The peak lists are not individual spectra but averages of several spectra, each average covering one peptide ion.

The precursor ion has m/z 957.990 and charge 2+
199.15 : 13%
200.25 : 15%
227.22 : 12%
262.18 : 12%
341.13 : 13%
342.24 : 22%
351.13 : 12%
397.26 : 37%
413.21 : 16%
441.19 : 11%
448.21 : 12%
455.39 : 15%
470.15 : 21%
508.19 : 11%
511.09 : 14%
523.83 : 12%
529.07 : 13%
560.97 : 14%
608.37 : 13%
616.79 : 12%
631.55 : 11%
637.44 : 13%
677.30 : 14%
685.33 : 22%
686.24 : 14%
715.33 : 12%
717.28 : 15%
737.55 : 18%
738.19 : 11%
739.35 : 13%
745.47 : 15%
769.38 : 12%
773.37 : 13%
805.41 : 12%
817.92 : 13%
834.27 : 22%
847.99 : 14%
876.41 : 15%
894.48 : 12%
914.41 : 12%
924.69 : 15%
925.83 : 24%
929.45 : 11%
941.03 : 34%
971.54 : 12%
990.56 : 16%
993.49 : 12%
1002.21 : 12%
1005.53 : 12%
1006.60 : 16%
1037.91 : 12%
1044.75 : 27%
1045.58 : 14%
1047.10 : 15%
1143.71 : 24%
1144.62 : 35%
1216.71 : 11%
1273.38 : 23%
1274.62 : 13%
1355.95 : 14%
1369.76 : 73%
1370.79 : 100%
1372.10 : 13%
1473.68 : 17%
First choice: EGLDMPEVSLVAILDADK 0.90
Modifications: none | Chemical formula: C83H139N19O30S | Protein match: UvrABC system protein B (uvrB, P0A8F8) | Species: Escherichia coli | Stretches of unproven order: E1-M5, P6-E7, S9-V11, A12-L14, D15-A16, D17-K18
Peak annotations:
199.15 : 13% ?
200.25 : 15% ?
227.22 : 12% ?
262.18 : 12% y2
341.13 : 13% ?
342.24 : 22% ?
351.13 : 12% ?
397.26 : 37% b4-H2O
413.21 : 16% ?
441.19 : 11% ?
448.21 : 12% y4
455.39 : 15% ?
470.15 : 21% ?
508.19 : 11% ?
511.09 : 14% ?
523.83 : 12% ?
529.07 : 13% ?
560.97 : 14% ?
608.37 : 13% ?
616.79 : 12% ?
631.55 : 11% ?
637.44 : 13% ?
677.30 : 14% ?
685.33 : 22% ?
686.24 : 14% ?
715.33 : 12% ?
717.28 : 15% ?
737.55 : 18% ?
738.19 : 11% ?
739.35 : 13% ?
745.47 : 15% y7
769.38 : 12% ?
773.37 : 13% ?
805.41 : 12% ?
817.92 : 13% ?
834.27 : 22% ?
847.99 : 14% ?
876.41 : 15% ?
894.48 : 12% ?
914.41 : 12% ?
924.69 : 15% ?
925.83 : 24% ?
929.45 : 11% ?
941.03 : 34% ?
971.54 : 12% ?
990.56 : 16% ?
993.49 : 12% ?
1002.21 : 12% ?
1005.53 : 12% ?
1006.60 : 16% ?
1037.91 : 12% ?
1044.75 : 27% y10
1045.58 : 14% y10 M+1
1047.10 : 15% ?
1143.71 : 24% y11
1144.62 : 35% ?
1216.71 : 11% ?
1273.38 : 23% ?
1274.62 : 13% ?
1355.95 : 14% ?
1369.76 : 73% y13
1370.79 : 100% ?
1372.10 : 13% ?
1473.68 : 17% ?

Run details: Sample source (organism): Escherichia coli. Fragmentation | HCD. The fragment scans are low resolution (about ±0.5 m/z).